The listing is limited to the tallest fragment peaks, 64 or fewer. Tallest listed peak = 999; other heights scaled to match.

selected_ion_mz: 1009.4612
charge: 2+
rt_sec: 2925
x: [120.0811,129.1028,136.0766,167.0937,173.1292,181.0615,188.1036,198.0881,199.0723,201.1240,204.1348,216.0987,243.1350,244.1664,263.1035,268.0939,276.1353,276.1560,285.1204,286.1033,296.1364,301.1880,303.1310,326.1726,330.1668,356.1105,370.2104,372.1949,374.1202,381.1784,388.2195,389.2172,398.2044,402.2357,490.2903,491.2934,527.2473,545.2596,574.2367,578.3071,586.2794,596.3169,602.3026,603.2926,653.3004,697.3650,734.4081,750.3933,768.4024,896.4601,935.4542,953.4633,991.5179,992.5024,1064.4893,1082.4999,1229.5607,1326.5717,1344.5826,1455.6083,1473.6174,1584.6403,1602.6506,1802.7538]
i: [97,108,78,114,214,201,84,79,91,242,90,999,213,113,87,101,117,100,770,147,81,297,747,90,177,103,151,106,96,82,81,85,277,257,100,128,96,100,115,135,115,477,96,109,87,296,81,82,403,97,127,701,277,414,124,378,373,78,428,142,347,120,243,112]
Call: SQSLEEDFEGQATHTGPKG [0.98]
Mods: none
Precursor error: +2.7 ppm
Bond coverage: 9 of 18
Source protein: Phosducin (PDC, P20941)
Organism: Homo sapiens
Neutral mass: 2016.908 Da
Residues the ladder does not order: S1-Q2, L4-E5, E6-G10, H14-G16, K18-G19
Annotated peaks: 120.0811 = imm. F | 173.1292 = SL-CO internal | 188.1036 = a2 | 198.0881 = b2-H2O | 199.0723 = b2-NH3 | 201.1240 = SL internal | 204.1348 = y2 | 216.0987 = b2 | 243.1350 = LE internal | 263.1035 = DF internal | 285.1204 = b3-H2O | 286.1033 = b3-NH3 | 296.1364 = HTG internal | 301.1880 = y3 | 303.1310 = b3 | 330.1668 = SLE internal | 356.1105 = EED-H2O internal | 374.1202 = EED internal | 398.2044 = b4-H2O | 527.2473 = b5-H2O | 545.2596 = b5 | 578.3071 = y6-H2O | 596.3169 = y6 | 697.3650 = y7 | 750.3933 = y8-H2O | 768.4024 = y8 | 896.4601 = y9

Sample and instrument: Sample source (organism): Homo sapiens. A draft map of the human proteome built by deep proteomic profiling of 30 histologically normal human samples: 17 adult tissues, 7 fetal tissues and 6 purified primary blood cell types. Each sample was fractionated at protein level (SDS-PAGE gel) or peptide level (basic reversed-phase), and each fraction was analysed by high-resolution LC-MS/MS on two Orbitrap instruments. Experimental condition: clinical group: histologically normal; time: adult; material: retina; extract: SDS-PAGE gel protein fractionation; method: gel fractionation, LTQ Orbitrap Elite; fraction: 18. Ion dissociation was performed by HCD.